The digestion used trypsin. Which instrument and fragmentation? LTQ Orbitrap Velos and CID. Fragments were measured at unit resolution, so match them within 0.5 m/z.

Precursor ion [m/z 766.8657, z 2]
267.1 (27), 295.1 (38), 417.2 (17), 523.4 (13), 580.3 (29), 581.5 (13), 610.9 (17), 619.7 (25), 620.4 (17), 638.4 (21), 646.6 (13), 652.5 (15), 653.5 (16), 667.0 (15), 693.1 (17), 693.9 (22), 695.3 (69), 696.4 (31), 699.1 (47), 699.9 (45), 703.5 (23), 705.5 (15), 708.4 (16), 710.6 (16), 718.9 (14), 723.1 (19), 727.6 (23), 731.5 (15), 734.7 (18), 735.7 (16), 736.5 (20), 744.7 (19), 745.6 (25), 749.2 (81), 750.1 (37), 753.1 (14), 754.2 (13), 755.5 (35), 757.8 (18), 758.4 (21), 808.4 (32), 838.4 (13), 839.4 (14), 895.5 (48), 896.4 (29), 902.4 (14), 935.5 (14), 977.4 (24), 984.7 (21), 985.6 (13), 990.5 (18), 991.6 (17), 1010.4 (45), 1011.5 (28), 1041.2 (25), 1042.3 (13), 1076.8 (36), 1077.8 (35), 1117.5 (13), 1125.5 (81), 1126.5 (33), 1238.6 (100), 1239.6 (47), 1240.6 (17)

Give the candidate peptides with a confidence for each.
FFLDDSLDYLER
Confidence: confident
Alternatives: -

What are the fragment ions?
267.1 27 a2
295.1 38 b2
417.2 17 y3
523.4 13 b4
580.3 29 y4
581.5 13 ?
610.9 17 ?
619.7 25 ?
620.4 17 ?
638.4 21 b5
646.6 13 ?
652.5 15 ?
653.5 16 ?
667.0 15 ?
693.1 17 ?
693.9 22 ?
695.3 69 y5
696.4 31 y5 isotope
699.1 47 ?
699.9 45 ?
703.5 23 ?
705.5 15 ?
708.4 16 ?
710.6 16 ?
718.9 14 ?
723.1 19 ?
727.6 23 ?
731.5 15 ?
734.7 18 ?
735.7 16 ?
736.5 20 ?
744.7 19 ?
745.6 25 ?
749.2 81 ?
750.1 37 ?
753.1 14 ?
754.2 13 ?
755.5 35 ?
757.8 18 prec-H2O 2+
758.4 21 ?
808.4 32 y6
838.4 13 b7
839.4 14 ?
895.5 48 y7
896.4 29 y7 isotope
902.4 14 ?
935.5 14 b8-H2O
977.4 24 ?
984.7 21 ?
985.6 13 ?
990.5 18 ?
991.6 17 ?
1010.4 45 y8
1011.5 28 y8 isotope
1041.2 25 ?
1042.3 13 ?
1076.8 36 ?
1077.8 35 ?
1117.5 13 ?
1125.5 81 y9
1126.5 33 y9 isotope
1238.6 100 y10
1239.6 47 y10 isotope
1240.6 17 ?

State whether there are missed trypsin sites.
None were missed.

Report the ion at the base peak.
m/z: 1238.6 | Ion: y10 | Description: the last 10 residues (LDDSLDYLER), charge 1+